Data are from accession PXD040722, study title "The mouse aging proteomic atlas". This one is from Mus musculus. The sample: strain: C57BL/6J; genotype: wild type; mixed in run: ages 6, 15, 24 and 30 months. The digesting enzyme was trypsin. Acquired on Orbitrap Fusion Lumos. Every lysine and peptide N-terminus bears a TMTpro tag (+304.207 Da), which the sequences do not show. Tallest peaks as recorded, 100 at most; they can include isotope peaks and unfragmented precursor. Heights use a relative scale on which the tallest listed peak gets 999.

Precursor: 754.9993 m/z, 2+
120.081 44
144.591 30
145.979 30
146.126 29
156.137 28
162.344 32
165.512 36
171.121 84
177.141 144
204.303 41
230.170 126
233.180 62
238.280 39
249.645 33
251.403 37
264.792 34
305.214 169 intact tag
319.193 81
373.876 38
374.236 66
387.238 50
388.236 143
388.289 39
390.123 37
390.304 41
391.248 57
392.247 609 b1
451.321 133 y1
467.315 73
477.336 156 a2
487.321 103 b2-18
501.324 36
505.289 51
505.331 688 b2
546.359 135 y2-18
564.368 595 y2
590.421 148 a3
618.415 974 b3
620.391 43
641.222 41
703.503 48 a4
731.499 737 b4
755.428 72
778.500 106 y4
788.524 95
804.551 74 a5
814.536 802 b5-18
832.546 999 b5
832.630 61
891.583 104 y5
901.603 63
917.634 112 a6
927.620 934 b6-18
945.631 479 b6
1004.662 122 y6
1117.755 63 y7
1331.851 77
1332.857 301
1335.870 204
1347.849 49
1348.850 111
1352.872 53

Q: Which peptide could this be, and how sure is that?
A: SIILTIP[+15.9949]K (0.90)

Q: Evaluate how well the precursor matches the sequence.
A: The error is +0.4 ppm, given a calculated m/z of 754.9990.

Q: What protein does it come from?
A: Coagulation factor XIII A chain (F13a1, Q8BH61), residues 625 to 632.

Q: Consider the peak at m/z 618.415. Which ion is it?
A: The identity of the m/z 618.415 peak is b3: the first 3 residues (SII), charge 1+.